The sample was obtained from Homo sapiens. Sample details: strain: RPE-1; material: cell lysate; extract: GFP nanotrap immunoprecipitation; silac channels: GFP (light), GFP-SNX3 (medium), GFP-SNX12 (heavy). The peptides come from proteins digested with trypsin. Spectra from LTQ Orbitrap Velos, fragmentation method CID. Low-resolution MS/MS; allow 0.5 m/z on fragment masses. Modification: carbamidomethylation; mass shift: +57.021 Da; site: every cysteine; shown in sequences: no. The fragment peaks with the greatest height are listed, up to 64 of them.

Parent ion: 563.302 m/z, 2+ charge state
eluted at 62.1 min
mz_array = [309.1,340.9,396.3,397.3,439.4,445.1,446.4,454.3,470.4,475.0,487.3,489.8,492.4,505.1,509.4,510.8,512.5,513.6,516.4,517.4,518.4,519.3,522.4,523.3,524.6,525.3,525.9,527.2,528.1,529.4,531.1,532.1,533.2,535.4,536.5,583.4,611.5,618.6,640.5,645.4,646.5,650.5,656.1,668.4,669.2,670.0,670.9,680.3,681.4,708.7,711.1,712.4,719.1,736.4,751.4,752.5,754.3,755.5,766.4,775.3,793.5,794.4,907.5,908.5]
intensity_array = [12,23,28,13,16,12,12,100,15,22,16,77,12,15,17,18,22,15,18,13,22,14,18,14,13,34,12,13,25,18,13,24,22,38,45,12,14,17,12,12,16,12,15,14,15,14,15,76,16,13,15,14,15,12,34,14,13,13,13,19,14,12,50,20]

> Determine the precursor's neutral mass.
Neutral mass = 2 × (m/z − 1.00728) = 1124.589 Da.

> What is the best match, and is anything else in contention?
  FAGGLHFSGPK[Label:13C(6)15N(2)]	99%

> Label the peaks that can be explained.
454.3 [y9++], 489.8 [y10++], 680.3 [y6], 907.5 [y9], 396.3 [y4], 908.5 [y9 13C], 681.4 [y6 13C], 712.4 [b7-H2O], 793.5 [y7], 446.4 [b5], 583.4 [b6], 309.1 [y3]

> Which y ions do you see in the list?
y3, y4, y6, y7, y9 and y10.

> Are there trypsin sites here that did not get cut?
No, none.